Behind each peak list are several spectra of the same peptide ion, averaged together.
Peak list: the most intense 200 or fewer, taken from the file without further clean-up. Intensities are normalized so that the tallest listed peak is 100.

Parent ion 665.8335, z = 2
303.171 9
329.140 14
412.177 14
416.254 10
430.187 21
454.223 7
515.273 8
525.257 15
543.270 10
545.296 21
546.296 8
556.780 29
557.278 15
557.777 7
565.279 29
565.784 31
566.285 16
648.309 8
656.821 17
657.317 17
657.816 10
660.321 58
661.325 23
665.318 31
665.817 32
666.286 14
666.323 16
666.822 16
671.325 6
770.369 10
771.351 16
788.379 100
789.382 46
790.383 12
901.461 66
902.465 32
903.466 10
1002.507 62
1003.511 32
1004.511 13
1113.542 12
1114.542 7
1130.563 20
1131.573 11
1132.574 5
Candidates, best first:
- AEQTLQDELQR | high
Mods: none
Chemical formula: C54H91N17O22
Calculated monoisotopic mass: 1329.6525 Da
Share of listed intensity explained: 91%
Backbone bonds with an ion: 8 of 10
Fragment matches: y2 = 303.17, b3 = 329.14, b4-H2O = 412.18, y3 = 416.25, b4 = 430.19, a5 = 515.27, b5-H2O = 525.26, b5 = 543.27, y4 = 545.30, y4 isotope = 546.30, y9-H2O^2+ = 556.78, y9-H2O^2+ isotope = 557.28, y9-H2O^2+ 2nd isotope = 557.78, y9^2+ = 565.78, y9^2+ isotope = 566.29, precursor-H2O^2+ = 656.82, precursor-H2O^2+ isotope = 657.32, precursor-H2O^2+ 2nd isotope = 657.82, y5 = 660.32, y5 isotope = 661.33, precursor^2+ = 665.82, precursor^2+ isotope = 666.32, precursor^2+ 2nd isotope = 666.82, b6 = 671.33, y6-H2O = 770.37, y6-NH3 = 771.35, y6 = 788.38, y6 isotope = 789.38, y6 2nd isotope = 790.38, y7 = 901.46, y7 isotope = 902.47, y7 2nd isotope = 903.47, y8 = 1002.51, y8 isotope = 1003.51, y8 2nd isotope = 1004.51, y9-NH3 = 1113.54, y9-NH3 isotope = 1114.54, y9 = 1130.56, y9 isotope = 1131.57, y9 2nd isotope = 1132.57

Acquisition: In terms of species, the sample is from Zea mays. Peptide fragmentation: CID.